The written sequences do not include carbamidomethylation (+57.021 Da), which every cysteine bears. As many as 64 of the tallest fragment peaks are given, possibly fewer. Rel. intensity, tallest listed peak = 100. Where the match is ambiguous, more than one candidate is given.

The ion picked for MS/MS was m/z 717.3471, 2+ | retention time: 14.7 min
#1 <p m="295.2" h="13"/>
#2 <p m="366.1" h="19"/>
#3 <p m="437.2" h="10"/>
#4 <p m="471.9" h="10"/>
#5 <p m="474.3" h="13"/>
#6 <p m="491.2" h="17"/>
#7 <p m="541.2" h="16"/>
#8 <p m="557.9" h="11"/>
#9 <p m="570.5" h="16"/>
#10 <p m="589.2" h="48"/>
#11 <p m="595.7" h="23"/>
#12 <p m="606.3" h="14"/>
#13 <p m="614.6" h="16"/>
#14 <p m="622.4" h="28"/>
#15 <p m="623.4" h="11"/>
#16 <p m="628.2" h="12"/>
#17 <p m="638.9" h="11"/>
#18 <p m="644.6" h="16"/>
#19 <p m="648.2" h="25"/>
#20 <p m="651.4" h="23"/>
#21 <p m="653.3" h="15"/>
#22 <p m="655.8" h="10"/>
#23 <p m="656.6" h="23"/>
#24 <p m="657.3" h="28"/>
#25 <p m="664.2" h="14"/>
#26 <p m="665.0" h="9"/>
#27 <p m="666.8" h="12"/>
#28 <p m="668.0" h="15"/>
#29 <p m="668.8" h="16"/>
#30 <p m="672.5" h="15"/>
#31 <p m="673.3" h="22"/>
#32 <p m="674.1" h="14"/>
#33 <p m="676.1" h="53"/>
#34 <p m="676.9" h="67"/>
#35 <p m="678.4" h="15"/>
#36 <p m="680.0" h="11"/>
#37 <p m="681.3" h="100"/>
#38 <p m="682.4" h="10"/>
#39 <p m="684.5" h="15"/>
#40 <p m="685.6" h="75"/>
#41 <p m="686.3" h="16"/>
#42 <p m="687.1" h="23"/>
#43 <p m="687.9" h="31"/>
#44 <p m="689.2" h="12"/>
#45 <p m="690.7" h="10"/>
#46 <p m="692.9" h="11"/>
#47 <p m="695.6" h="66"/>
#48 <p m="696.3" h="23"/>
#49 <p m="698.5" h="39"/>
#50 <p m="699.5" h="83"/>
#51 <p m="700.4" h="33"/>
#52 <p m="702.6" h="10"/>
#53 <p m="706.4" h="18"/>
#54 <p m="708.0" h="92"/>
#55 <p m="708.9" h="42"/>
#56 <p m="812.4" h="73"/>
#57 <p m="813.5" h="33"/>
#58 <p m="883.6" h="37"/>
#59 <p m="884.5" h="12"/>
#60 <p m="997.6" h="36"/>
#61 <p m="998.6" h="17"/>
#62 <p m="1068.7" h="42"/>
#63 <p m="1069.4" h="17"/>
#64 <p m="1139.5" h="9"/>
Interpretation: M[+15.9949]FAANAPQTTTHK
Confidence in the match: confident, 99%
Modified residues: oxidation on M1; Molecular formula: C61H96N18O20S; Calculated mass: 1432.6769 Da; Explained intensity: 20%; Cleavages seen: 5 of 12; Order not fixed by the main ion series: M1-F2, P7-K13
Fragment annotation: y(7) (812.4) | y(10) (1068.7) | y(8) (883.6) | y(9) (997.6) | y(7) M+1 (813.5) | b(6) (622.4) | b(3) (366.1) | y(9) M+1 (998.6) | b(2) (295.2) | y(8) M+1 (884.5) | b(6) M+1 (623.4) | b(4) (437.2) | y(11) (1139.5)

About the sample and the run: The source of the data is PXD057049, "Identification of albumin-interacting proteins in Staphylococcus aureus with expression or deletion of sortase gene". organism=Staphylococcus aureus. Sample conditions: genotype: wild type; treatment: albumin bait; extract: albumin pull-down. Protein digestion was performed with trypsin. Instrument: LTQ Orbitrap Elite, CID. Fragments were measured at unit resolution, so match them within 0.5 m/z.